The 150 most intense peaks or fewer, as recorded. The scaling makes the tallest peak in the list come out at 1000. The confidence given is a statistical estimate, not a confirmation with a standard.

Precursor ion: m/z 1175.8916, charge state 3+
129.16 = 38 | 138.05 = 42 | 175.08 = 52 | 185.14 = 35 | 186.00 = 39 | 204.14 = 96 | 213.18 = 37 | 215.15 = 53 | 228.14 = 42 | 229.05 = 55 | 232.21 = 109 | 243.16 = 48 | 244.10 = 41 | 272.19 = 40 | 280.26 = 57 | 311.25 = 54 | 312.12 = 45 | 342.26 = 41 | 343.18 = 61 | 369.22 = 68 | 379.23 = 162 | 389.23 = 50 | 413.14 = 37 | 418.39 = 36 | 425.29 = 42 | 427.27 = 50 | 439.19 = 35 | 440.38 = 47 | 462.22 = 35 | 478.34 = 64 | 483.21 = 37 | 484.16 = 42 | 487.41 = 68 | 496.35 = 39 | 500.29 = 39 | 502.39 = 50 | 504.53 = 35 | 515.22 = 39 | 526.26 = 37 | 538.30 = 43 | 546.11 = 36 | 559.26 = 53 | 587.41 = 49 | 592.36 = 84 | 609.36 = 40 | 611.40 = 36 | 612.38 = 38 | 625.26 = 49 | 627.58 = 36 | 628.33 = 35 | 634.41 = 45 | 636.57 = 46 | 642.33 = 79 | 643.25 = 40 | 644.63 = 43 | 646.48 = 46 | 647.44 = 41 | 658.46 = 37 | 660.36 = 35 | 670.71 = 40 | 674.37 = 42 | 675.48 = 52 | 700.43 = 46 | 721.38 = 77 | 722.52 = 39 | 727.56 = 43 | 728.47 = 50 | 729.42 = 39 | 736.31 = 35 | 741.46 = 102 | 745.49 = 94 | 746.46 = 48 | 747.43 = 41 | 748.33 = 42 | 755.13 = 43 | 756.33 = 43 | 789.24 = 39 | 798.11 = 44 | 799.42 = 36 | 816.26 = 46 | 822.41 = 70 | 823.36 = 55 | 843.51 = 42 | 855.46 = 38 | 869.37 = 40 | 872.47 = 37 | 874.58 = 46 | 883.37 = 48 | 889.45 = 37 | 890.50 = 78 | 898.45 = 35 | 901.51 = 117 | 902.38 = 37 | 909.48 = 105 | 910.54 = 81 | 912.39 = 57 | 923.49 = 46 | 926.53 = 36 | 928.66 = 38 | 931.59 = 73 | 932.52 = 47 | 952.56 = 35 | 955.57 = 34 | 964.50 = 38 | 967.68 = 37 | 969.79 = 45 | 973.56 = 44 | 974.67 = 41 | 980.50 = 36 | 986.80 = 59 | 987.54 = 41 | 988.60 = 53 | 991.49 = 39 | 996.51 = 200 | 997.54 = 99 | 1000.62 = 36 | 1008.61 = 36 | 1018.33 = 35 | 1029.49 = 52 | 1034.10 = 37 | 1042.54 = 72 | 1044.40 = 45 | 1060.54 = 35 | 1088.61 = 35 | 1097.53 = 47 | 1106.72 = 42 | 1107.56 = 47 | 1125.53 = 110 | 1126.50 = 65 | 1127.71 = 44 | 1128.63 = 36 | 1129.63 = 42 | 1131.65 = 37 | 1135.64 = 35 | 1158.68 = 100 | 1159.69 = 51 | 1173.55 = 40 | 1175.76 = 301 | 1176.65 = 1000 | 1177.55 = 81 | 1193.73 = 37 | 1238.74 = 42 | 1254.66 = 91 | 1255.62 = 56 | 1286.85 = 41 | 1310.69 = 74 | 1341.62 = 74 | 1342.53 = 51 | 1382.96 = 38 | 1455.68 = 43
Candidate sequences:
* LEPSLAYNVADLNLVENNTNSEESSTENVFGR (confident)
Modifications: none
Mass error: -0.4 ppm
Explained intensity: 21%
Bonds covered: 19 of 31
Precursor neutral mass: 3524.653 Da
Stretches of unproven order: L1-E2, P3-S4, L5-A6, Y7-V9, A10-D11, L12-N17, N18-T19
Explained peaks:
mz,ion
175.08,y1
232.21,y2
243.16,b2
379.23,y3
427.27,b4
478.34,y4
592.36,y5
611.40,b6
721.38,y6
722.52,y6 M+1
822.41,y7
909.48,y8
928.66,b17++
987.54,b9
996.51,y9
997.54,y9 M+1
1107.56,y10-H2O
1125.53,y10
1126.50,y10 M+1
1173.55,b11
1254.66,y11
1255.62,y11 M+1
1341.62,y12
1342.53,y12 M+1
1455.68,y13

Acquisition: The sample was obtained from Exaiptasia diaphana. Sample details: material: host tissue fraction (symbionts removed). Digestion protease: trypsin. Spectra were acquired by HCD fragmentation; the instrument was Orbitrap Fusion Lumos. Fragments were measured at unit resolution, so match them within 0.5 m/z.